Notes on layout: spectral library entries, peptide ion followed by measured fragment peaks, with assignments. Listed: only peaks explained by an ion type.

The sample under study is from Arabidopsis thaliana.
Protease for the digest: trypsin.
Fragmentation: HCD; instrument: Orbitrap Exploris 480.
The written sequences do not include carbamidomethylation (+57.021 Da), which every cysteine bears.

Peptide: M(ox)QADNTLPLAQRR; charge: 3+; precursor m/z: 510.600
175.116,45 <y(1)>
212.099,17 <b(2)-CH4SO>
259.072,18 <b(2)-NH3>
276.099,13 <b(2)>
347.135,13 <b(3)>
370.723,55 <y(6)²⁺>
427.272,21 <y(7)²⁺>
477.791,21 <y(8)²⁺>
534.808,72 <y(9)²⁺>
583.802,11 <y(10)-NH3²⁺>
592.322,88 <y(10)²⁺>
627.837,100 <y(11)²⁺>
683.358,40 <y(12)-NH3²⁺>
691.867,23 <y(12)²⁺>
723.420,48 <y(6)-NH3>
740.441,35 <y(6)>
How sure: 99%